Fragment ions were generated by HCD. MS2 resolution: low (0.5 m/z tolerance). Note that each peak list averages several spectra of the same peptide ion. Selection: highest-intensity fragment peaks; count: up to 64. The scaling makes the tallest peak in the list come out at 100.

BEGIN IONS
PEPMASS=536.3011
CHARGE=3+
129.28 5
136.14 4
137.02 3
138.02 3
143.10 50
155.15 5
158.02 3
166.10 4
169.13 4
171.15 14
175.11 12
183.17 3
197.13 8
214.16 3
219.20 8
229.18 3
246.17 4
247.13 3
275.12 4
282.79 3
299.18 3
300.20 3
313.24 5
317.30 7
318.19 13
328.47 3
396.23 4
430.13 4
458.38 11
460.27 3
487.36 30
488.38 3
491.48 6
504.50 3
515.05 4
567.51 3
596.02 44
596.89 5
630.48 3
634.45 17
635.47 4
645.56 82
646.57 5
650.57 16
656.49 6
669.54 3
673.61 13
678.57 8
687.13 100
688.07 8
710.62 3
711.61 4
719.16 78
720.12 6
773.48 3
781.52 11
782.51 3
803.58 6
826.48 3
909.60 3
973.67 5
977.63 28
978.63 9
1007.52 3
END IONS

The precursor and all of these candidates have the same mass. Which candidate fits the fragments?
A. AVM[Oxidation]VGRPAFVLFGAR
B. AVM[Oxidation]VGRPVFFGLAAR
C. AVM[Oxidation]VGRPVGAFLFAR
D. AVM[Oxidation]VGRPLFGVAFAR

B
Counting the matched b and y ions gives 10 for A, 17 for B, 13 for C and 11 for D.

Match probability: 0.99
Assignments: 143.10 is a2 | 171.15 is b2 | 175.11 is y1 | 229.18 is y2-NH3 | 246.17 is y2 | 317.30 is y3 | 318.19 is b3 | 487.36 is y5 | 488.38 is y5 M+1 | 567.51 is y10^2 | 596.02 is y11^2 | 630.48 is b6 | 634.45 is y6 | 635.47 is y6 M+1 | 645.56 is y12^2 | 719.16 is y13^2 | 781.52 is y7 | 782.51 is y7 M+1 | 826.48 is b8 | 973.67 is b9 | 977.63 is y9 | 978.63 is y9 M+1